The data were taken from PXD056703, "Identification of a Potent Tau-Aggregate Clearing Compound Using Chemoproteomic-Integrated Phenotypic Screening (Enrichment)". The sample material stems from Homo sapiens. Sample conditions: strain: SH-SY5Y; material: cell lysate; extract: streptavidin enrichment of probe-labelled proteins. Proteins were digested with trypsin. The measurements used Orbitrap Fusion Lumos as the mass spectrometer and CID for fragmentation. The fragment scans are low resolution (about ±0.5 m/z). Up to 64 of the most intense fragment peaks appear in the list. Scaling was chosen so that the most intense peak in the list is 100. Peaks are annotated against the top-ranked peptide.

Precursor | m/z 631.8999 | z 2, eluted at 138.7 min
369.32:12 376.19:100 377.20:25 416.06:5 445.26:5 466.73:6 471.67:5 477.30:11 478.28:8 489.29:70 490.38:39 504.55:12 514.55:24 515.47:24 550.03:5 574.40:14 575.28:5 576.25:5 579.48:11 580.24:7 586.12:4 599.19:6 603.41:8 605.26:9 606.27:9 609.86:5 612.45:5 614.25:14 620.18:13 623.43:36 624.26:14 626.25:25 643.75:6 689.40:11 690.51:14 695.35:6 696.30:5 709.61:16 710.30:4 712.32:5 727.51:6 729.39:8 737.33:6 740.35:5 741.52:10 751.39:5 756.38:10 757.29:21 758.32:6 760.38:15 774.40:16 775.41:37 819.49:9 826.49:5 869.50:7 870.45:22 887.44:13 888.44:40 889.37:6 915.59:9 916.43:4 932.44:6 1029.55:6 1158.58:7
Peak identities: 376.19 y1 +K(+229.16); 489.29 y2 +L; 689.40 y4 +SL; 445.26 b4; 574.40 b5 +E; 774.40 b7 +SL; 887.44 b8 +L; 756.38 b7-H2O; 869.50 b8-H2O; 377.20 y1 isotope; 575.28 b5 isotope
Best hit: AFLLESLLK(+229.16)
Est. probability: 0.98
Mods: a TMT 6/10/11-plex tag on K9
Precursor mass error: +0.3 ppm
Explained intensity: 31%
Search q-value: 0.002
Organism: Homo sapiens
Neutral mass: 1261.785 Da
Residues whose order the peaks leave open: A1-L4, S6-L7